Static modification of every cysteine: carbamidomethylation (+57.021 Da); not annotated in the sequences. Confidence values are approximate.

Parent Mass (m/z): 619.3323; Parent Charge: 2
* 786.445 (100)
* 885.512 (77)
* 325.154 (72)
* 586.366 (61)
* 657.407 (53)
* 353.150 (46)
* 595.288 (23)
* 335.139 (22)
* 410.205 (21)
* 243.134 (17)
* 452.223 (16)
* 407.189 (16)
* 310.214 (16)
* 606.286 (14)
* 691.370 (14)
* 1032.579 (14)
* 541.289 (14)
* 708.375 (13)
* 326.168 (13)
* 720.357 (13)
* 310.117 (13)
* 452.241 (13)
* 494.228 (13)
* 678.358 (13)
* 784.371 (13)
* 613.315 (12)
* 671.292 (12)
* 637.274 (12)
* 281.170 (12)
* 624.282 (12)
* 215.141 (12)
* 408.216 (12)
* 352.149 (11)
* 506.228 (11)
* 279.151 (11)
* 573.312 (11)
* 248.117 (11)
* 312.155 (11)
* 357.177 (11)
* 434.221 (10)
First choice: [+42.0106]-YFVEAGAIAVR (85%); else something unlisted (15%)
Mods: acetylation on the N-terminus | Formula: C58H88N14O16 | Calculated mass: 1236.6503 Da | Precursor error: -0.2 ppm | Matched intensity: 54% | Cleavages seen: 5 of 10 | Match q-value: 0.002
Ions assigned: a2 (325.15), b2-H2O (335.14), b2 (353.15), internal VEAG (357.18), b3 (452.22), y6 (586.37), y7 (657.41), y8 (786.45), y9 (885.51), y10 (1032.58)

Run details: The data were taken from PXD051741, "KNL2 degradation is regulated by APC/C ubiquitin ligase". Species sampled: Arabidopsis thaliana. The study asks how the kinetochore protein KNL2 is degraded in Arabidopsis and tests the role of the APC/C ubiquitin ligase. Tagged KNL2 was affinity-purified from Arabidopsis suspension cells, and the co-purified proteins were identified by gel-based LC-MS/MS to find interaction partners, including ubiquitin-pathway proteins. Conditions of this sample: extract: IgG bead affinity purification, in-gel tryptic digest. The digestion used trypsin. The measurements were made on maXis.